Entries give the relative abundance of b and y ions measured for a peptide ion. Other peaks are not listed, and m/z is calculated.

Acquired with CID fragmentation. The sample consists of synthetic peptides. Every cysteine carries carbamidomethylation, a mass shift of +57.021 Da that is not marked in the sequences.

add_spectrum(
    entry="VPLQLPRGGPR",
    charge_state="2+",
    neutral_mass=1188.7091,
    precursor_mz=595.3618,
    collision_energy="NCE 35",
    mz=[175.119, 197.128, 272.172, 310.213, 320.188, 329.193, 376.730, 386.215, 431.269, 438.271, 440.759, 459.780, 497.301, 508.306, 542.316, 545.828, 551.355, 639.369, 648.408, 752.453, 804.509, 861.531, 880.511, 918.552, 993.595, 1015.605, 1090.648],
    intensity=[26, 14, 14, 8, 2, 8, 8, 39, 16, 28, 25, 3, 24, 9, 16, 100, 33, 45, 2, 12, 29, 7, 20, 16, 10, 26, 2],
    ann=["y1+", "b2+", "y2+", "b3+", "y6++", "y3+", "y7++", "y4+", "b8++", "b4+", "y8++", "b9++", "y9++", "b10++", "y5+", "y10++", "b5+", "y6+", "b6+", "y7+", "b7+", "b8+", "y8+", "b9+", "y9+", "b10+", "y10+"]
)

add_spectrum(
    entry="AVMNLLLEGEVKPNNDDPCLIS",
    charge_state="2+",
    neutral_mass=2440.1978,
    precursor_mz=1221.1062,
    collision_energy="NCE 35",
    mz=[416.196, 492.249, 529.280, 589.301, 642.364, 704.328, 755.448, 819.355, 869.446, 884.491, 900.428, 926.959, 933.398, 941.512, 975.485, 1055.501, 1070.533, 1070.555, 1136.053, 1144.494, 1169.623, 1185.588, 1272.589, 1297.718, 1371.657, 1394.771, 1500.700, 1508.814, 1557.721, 1622.857, 1686.764, 1737.884, 1799.848, 1852.911, 1912.932, 1949.964],
    intensity=[1, 1, 2, 24, 4, 4, 7, 2, 1, 11, 1, 6, 4, 6, 3, 14, 37, 37, 5, 100, 99, 9, 44, 27, 10, 2, 6, 6, 23, 3, 6, 9, 8, 33, 3, 2],
    ann=["b4+", "y4+", "b5+", "y5+", "b6+", "y6+", "b7+", "y7+", "b16++", "b8+", "y16++", "b17++", "y8+", "b9+", "b18++", "b19++", "y19++", "b10+", "y20++", "y10+", "b11+", "y21++", "y11+", "b12+", "y12+", "b13+", "y13+", "b14+", "y14+", "b15+", "y15+", "b16+", "y16+", "b17+", "y17+", "b18+"]
)

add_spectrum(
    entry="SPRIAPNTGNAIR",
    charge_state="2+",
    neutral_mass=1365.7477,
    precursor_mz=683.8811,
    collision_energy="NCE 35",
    mz=[288.203, 316.180, 341.193, 359.240, 373.201, 419.233, 421.728, 454.277, 457.246, 473.283, 504.765, 525.314, 530.305, 540.283, 591.839, 596.825, 622.367, 631.352, 640.365, 736.410, 745.395, 837.458, 842.448, 894.479, 913.485, 1008.522, 1026.569, 1079.559, 1182.670, 1192.643],
    intensity=[3, 1, 21, 4, 1, 3, 5, 9, 1, 4, 7, 43, 11, 28, 65, 12, 12, 16, 26, 7, 4, 7, 100, 8, 77, 13, 63, 19, 1, 44],
    ann=["y2+", "y6++", "b3+", "y3+", "y7++", "b8++", "y8++", "b4+", "y9++", "y4+", "b10++", "b5+", "y5+", "b11++", "y11++", "b12++", "b6+", "y6+", "y12++", "b7+", "y7+", "b8+", "y8+", "b9+", "y9+", "b10+", "y10+", "b11+", "y11+", "b12+"]
)

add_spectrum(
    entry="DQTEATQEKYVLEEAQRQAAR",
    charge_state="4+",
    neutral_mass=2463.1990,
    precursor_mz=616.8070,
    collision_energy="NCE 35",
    mz=[175.119, 201.122, 223.130, 244.093, 246.156, 267.488, 301.180, 310.502, 317.193, 345.140, 353.516, 365.209, 391.211, 400.728, 424.234, 445.252, 465.249, 474.183, 478.588, 516.236, 521.286, 529.771, 545.220, 564.301, 586.313, 597.767, 601.353, 606.987, 635.847, 640.669, 646.268, 647.302, 664.348, 703.844, 716.678, 717.378, 729.411, 740.357, 768.365, 774.326, 781.426, 800.449, 832.886, 845.947, 868.405, 903.369, 909.977, 929.491, 932.434, 960.500, 996.019, 1010.485, 1031.464, 1058.534, 1060.540, 1074.514, 1145.551, 1171.618, 1194.527, 1293.596, 1406.680],
    intensity=[3, 5, 1, 80, 4, 5, 4, 35, 3, 17, 1, 7, 12, 20, 10, 5, 37, 10, 7, 10, 14, 67, 13, 23, 88, 33, 45, 28, 65, 32, 5, 23, 100, 14, 12, 85, 22, 13, 7, 10, 27, 6, 7, 7, 13, 5, 3, 2, 3, 3, 7, 1, 3, 3, 2, 1, 1, 1, 2, 1, 1],
    ann=["y1+", "y5+++", "y4++", "b2+", "y2+", "y7+++", "y5++", "y8+++", "y3+", "b3+", "y9+++", "y6++", "y10+++", "y7++", "y11+++", "y4+", "y8++", "b4+", "y12+++", "b9++", "y13+++", "y9++", "b5+", "y14+++", "y10++", "b10++", "y5+", "y15+++", "y11++", "y16+++", "b6+", "b11++", "y17+++", "b12++", "b18+++", "y12++", "y6+", "b19+++", "b13++", "b7+", "y13++", "y7+", "b14++", "y14++", "b15++", "b8+", "y15++", "y8+", "b16++", "y16++", "y17++", "b17++", "b9+", "y9+", "y18++", "b18++", "b20++", "y10+", "b10+", "b11+", "b12+"]
)

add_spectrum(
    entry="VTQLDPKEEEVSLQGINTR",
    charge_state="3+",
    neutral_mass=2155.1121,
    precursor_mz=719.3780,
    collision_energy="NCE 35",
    mz=[252.150, 276.167, 329.182, 344.690, 390.210, 401.233, 442.266, 444.749, 456.245, 494.283, 503.294, 557.293, 560.315, 585.288, 623.325, 634.822, 654.346, 678.338, 688.374, 734.880, 782.441, 798.909, 800.420, 801.458, 827.420, 857.934, 883.962, 888.490, 911.483, 914.476, 940.984, 978.505, 987.558, 991.507, 1029.029, 1040.526, 1116.601, 1169.568, 1245.643, 1268.637, 1355.669, 1468.753, 1599.834],
    intensity=[1, 6, 7, 6, 22, 5, 5, 7, 3, 4, 19, 20, 93, 13, 3, 32, 8, 34, 65, 19, 4, 100, 36, 27, 42, 14, 23, 24, 3, 14, 11, 15, 3, 12, 3, 12, 1, 8, 1, 12, 3, 3, 1],
    ann=["y4++", "y2+", "b3+", "y6++", "y3+", "y7++", "b4+", "y8++", "b8++", "y9++", "y4+", "b5+", "y5+", "b10++", "y11++", "b11++", "b6+", "b12++", "y6+", "b13++", "b7+", "b14++", "y14++", "y7+", "b15++", "y15++", "b16++", "y8+", "b8+", "y16++", "b17++", "y17++", "y9+", "b18++", "y18++", "b9+", "y10+", "b10+", "y11+", "b11+", "b12+", "b13+", "y14+"]
)

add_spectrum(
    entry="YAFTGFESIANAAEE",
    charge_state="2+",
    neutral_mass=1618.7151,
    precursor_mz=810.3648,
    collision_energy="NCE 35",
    mz=[235.108, 277.103, 348.140, 382.176, 419.177, 483.224, 533.220, 540.245, 604.257, 687.314, 717.341, 816.356, 903.388, 933.416, 1016.472, 1080.484, 1087.510, 1137.506, 1201.552, 1238.554, 1272.589, 1343.627, 1385.622, 1456.659, 1472.669],
    intensity=[1, 18, 13, 8, 12, 8, 37, 5, 90, 38, 22, 11, 15, 27, 100, 6, 54, 8, 20, 17, 37, 61, 1, 2, 20],
    ann=["b2+", "y2+", "y3+", "b3+", "y4+", "b4+", "y5+", "b5+", "y6+", "b6+", "y7+", "b7+", "b8+", "y9+", "b9+", "y10+", "b10+", "y11+", "b11+", "y12+", "b12+", "b13+", "y13+", "y14+", "b14+"]
)

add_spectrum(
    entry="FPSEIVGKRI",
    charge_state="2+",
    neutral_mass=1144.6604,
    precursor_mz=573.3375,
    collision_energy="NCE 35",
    mz=[245.128, 286.698, 288.203, 332.160, 343.240, 407.761, 416.298, 451.277, 461.203, 473.319, 499.803, 507.790, 574.287, 673.356, 685.472, 730.377, 814.515, 858.472, 901.547, 998.599, 1014.573],
    intensity=[8, 1, 6, 3, 3, 3, 5, 25, 9, 32, 100, 31, 1, 7, 24, 1, 13, 3, 35, 3, 1],
    ann=["b2+", "y5++", "y2+", "b3+", "y6++", "y7++", "y3+", "y8++", "b4+", "y4+", "y9++", "b9++", "b5+", "b6+", "y6+", "b7+", "y7+", "b8+", "y8+", "y9+", "b9+"]
)

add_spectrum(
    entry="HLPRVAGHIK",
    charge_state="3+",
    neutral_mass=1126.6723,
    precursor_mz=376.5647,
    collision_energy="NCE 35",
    mz=[126.079, 147.113, 174.605, 199.132, 251.150, 252.656, 260.197, 263.161, 302.190, 337.708, 348.203, 366.219, 397.256, 439.272, 454.277, 491.291, 495.814, 504.304, 525.314, 603.373, 624.383, 674.410, 731.431, 780.484, 868.490],
    intensity=[1, 20, 1, 1, 76, 17, 22, 1, 1, 2, 2, 13, 2, 100, 3, 58, 42, 1, 3, 1, 3, 1, 23, 1, 10],
    ann=["b2++", "y1+", "b3++", "y3++", "b2+", "b4++", "y2+", "y5++", "b5++", "b6++", "b3+", "b7++", "y3+", "y8++", "y4+", "b9++", "y9++", "b4+", "y5+", "b5+", "y6+", "b6+", "b7+", "y7+", "b8+"]
)

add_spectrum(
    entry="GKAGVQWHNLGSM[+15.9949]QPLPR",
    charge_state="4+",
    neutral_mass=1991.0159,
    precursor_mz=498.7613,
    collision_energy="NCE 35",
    mz=[157.595, 175.119, 186.124, 193.132, 207.129, 241.658, 257.161, 271.158, 272.172, 305.687, 314.182, 364.198, 364.530, 379.205, 383.537, 385.256, 412.548, 413.251, 422.552, 422.721, 432.727, 451.232, 461.559, 482.309, 484.579, 504.246, 527.265, 536.596, 541.309, 546.291, 560.288, 564.795, 574.802, 579.295, 602.974, 606.642, 610.367, 618.318, 633.325, 645.672, 691.835, 726.364, 727.389, 755.865, 790.394, 804.391, 844.435, 864.448, 868.438, 901.456, 909.459, 1014.540],
    intensity=[1, 1, 1, 1, 1, 12, 1, 1, 12, 2, 1, 1, 1, 1, 1, 3, 1, 2, 1, 1, 2, 1, 20, 100, 4, 3, 1, 3, 1, 4, 1, 2, 17, 1, 2, 1, 19, 22, 1, 1, 42, 1, 1, 18, 1, 1, 1, 1, 1, 1, 1, 1],
    ann=["b4++", "y1+", "b2+", "y3++", "b5++", "y4++", "b3+", "b6++", "y2+", "y5++", "b4+", "b7++", "b10+++", "y6++", "b11+++", "y3+", "b12+++", "b5+", "y11+++", "y7++", "b8++", "y8++", "b13+++", "y4+", "y12+++", "b14+++", "y13+++", "b15+++", "b6+", "b10++", "y14+++", "y10++", "b11++", "y15+++", "y16+++", "b17+++", "y5+", "b12++", "y11++", "y17+++", "b13++", "y12++", "b7+", "b14++", "y13++", "b15++", "y7+", "b8+", "y15++", "y8+", "b17++", "y9+"]
)

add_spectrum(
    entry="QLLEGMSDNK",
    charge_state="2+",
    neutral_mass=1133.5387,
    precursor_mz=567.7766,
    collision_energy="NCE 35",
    mz=[242.150, 261.156, 326.142, 355.234, 376.183, 447.205, 463.215, 484.277, 503.747, 541.298, 594.255, 651.277, 672.339, 759.371, 780.319, 874.398, 893.403, 988.440, 1006.487],
    intensity=[12, 23, 1, 15, 11, 19, 77, 10, 7, 11, 14, 100, 25, 4, 62, 16, 44, 4, 4],
    ann=["b2+", "y2+", "y6++", "b3+", "y3+", "y8++", "y4+", "b4+", "y9++", "b5+", "y5+", "y6+", "b6+", "b7+", "y7+", "b8+", "y8+", "b9+", "y9+"]
)

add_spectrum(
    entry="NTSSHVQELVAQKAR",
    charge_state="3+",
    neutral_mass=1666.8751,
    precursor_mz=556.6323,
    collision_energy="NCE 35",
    mz=[175.119, 216.098, 246.156, 251.658, 264.114, 287.177, 303.130, 313.648, 336.711, 374.251, 377.678, 390.162, 393.253, 442.199, 457.775, 498.741, 502.310, 527.221, 548.275, 571.338, 573.347, 583.794, 626.289, 639.867, 647.823, 672.415, 683.383, 711.870, 726.900, 747.389, 754.348, 777.423, 785.499, 883.390, 914.542, 996.474, 1042.600, 1095.543, 1141.669, 1166.580, 1278.728, 1294.639],
    intensity=[1, 7, 2, 1, 1, 5, 1, 1, 5, 5, 1, 1, 7, 2, 2, 5, 10, 2, 4, 4, 24, 1, 1, 8, 1, 12, 29, 1, 100, 2, 1, 8, 3, 5, 2, 4, 1, 1, 1, 1, 1, 1],
    ann=["y1+", "b2+", "y2+", "y4++", "b5++", "y5++", "b3+", "b6++", "y6++", "y3+", "b7++", "b4+", "y7++", "b8++", "y8++", "b9++", "y4+", "b5+", "b10++", "y10++", "y5+", "b11++", "b6+", "y11++", "b12++", "y6+", "y12++", "b13++", "y13++", "b14++", "b7+", "y14++", "y7+", "b8+", "y8+", "b9+", "y9+", "b10+", "y10+", "b11+", "y11+", "b12+"]
)

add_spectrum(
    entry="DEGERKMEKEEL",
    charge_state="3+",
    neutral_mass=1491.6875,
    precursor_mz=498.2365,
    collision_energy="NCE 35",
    mz=[245.077, 261.145, 294.125, 302.098, 324.166, 358.172, 389.686, 390.187, 423.692, 431.141, 453.734, 518.282, 531.784, 552.261, 587.242, 596.306, 616.782, 624.816, 647.325, 681.304, 689.338, 715.337, 778.365, 846.377, 906.460, 975.420, 1062.561, 1103.515],
    intensity=[16, 1, 1, 2, 1, 2, 7, 7, 8, 6, 40, 4, 34, 7, 4, 7, 12, 100, 9, 48, 4, 5, 5, 1, 1, 1, 1, 1],
    ann=["b2+", "y2+", "b5++", "b3+", "y5++", "b6++", "y6++", "y3+", "b7++", "b4+", "y7++", "y4+", "y8++", "b9++", "b5+", "y9++", "b10++", "y10++", "y5+", "b11++", "y11++", "b6+", "y6+", "b7+", "y7+", "b8+", "y8+", "b9+"]
)

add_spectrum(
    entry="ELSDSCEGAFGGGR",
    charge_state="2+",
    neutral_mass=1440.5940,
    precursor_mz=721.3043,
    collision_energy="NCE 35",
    mz=[232.140, 243.134, 289.162, 311.159, 330.166, 346.183, 375.680, 445.193, 455.695, 493.252, 499.211, 532.225, 556.725, 564.289, 600.241, 621.310, 692.256, 750.353, 821.298, 878.320, 910.384, 949.357, 997.416, 1096.425, 1112.443, 1153.447, 1199.475, 1210.468, 1267.490, 1312.559],
    intensity=[4, 3, 13, 1, 2, 72, 1, 4, 1, 100, 5, 5, 4, 18, 44, 75, 5, 40, 11, 3, 33, 17, 28, 16, 12, 5, 26, 2, 2, 1],
    ann=["y2+", "b2+", "y3+", "y7++", "b3+", "y4+", "y8++", "b4+", "y9++", "y5+", "y10++", "b5+", "y11++", "y6+", "y12++", "y7+", "b6+", "y8+", "b7+", "b8+", "y9+", "b9+", "y10+", "b10+", "y11+", "b11+", "y12+", "b12+", "b13+", "y13+"]
)

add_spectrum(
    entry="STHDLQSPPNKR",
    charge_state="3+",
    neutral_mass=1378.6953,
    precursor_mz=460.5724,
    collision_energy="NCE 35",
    mz=[152.111, 175.119, 189.087, 209.132, 221.090, 257.658, 277.632, 303.214, 306.185, 326.146, 341.661, 349.701, 385.177, 413.730, 417.257, 441.173, 470.272, 482.230, 514.310, 527.786, 539.252, 554.257, 596.315, 603.299, 611.362, 646.839, 682.315, 698.394, 769.348, 826.453, 866.400, 939.537, 963.453, 1054.564, 1077.496, 1205.591],
    intensity=[1, 3, 6, 1, 1, 3, 1, 1, 42, 5, 2, 15, 4, 3, 3, 9, 12, 1, 35, 37, 1, 6, 100, 1, 36, 2, 7, 15, 11, 1, 1, 1, 1, 1, 1, 1],
    ann=["y2++", "y1+", "b2+", "y3++", "b4++", "y4++", "b5++", "y2+", "y5++", "b3+", "b6++", "y6++", "b7++", "y7++", "y3+", "b4+", "y8++", "b9++", "y4+", "y9++", "b10++", "b5+", "y10++", "b11++", "y5+", "y11++", "b6+", "y6+", "b7+", "y7+", "b8+", "y8+", "b9+", "y9+", "b10+", "b11+"]
)